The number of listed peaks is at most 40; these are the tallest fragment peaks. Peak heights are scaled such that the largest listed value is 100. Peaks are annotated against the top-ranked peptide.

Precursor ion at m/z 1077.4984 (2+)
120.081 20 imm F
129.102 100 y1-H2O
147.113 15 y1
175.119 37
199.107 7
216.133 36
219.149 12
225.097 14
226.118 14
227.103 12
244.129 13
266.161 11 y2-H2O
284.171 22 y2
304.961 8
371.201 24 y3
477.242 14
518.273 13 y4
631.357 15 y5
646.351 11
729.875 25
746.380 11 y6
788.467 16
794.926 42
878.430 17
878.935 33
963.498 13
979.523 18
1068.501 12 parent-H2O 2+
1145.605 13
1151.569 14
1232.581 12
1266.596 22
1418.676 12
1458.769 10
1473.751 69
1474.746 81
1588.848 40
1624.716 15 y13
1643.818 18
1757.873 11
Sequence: GESKKDDEENYLDLFSHK
Confidence: probable, 90%
PTMs: none
Chemical formula: C93H140N24O35
Mass error: -4.2 ppm
Share of listed intensity explained: 29%
Cleavages seen: 7 of 17
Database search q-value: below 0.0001
Precursor neutral mass: 2152.982 Da

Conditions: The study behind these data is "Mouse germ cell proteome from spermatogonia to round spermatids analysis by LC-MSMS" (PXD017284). The sample originates from Mus musculus. Lysis in urea/thiourea/SDS buffer, DTT reduction, IAM alkylation, trypsin digestion; high-pH reversed-phase fractionation into five fractions; Ultimate 3000 nanoLC with Q Exactive HF data-dependent MS/MS. Conditions of this sample: material: male germ cells; time: round spermatids; fraction: fraction 1. The digestion used trypsin. Fragmentation by HCD; spectra measured on Q Exactive HF.